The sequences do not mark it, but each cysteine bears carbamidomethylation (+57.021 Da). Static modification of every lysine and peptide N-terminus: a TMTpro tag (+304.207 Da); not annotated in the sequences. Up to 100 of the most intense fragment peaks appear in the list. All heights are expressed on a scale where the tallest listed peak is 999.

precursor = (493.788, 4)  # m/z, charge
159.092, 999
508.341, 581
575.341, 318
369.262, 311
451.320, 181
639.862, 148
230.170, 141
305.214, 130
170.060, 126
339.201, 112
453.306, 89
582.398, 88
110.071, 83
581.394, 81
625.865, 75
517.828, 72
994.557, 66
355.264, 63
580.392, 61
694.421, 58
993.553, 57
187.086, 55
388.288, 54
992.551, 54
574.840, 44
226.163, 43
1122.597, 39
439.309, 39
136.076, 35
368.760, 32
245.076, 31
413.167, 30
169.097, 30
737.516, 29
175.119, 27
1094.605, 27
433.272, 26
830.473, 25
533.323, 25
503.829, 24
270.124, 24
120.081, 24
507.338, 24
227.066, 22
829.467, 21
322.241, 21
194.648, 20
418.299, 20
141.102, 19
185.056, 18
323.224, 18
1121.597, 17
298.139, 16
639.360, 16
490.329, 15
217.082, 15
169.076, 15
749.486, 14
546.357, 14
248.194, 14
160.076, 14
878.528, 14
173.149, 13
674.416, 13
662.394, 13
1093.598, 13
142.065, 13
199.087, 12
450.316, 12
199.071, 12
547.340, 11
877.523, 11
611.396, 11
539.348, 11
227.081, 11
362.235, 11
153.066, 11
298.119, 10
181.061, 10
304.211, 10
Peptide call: KPAEDEWGK (prob. 0.99)
PTMs: only the fixed ones | Theoretical neutral mass: 1971.1247 Da | Share of listed intensity explained: 64% | Bond coverage: 7 of 8 | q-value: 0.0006 | Species: Homo sapiens | Precursor neutral mass: 1971.123 Da | Residues whose order the peaks leave open: P2-A3
What each peak is:
141.10 → int(PA-CO)
159.09 → Imm-W
169.10 → int(PA)
217.08 → int(ED-CO)
226.16 → y1^2+
227.07 → int(ED-H2O)
245.08 → int(ED)
298.14 → int(PAE)
305.21 → whole tag
339.20 → y3-NH3^2+
369.26 → b1^2+
413.17 → int(PAED)
451.32 → y1
453.31 → b3^2+
490.33 → y2-H2O
508.34 → y2
517.83 → b4^2+
575.34 → b5^2+
639.86 → b6^2+
694.42 → y3
737.52 → b1

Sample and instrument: Species sampled: Homo sapiens. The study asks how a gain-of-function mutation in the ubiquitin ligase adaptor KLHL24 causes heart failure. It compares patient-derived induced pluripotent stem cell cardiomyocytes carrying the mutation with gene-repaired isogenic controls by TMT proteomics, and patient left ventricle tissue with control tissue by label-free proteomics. Proteolytic enzyme: trypsin. Data were collected with HCD fragmentation on Orbitrap Exploris 480.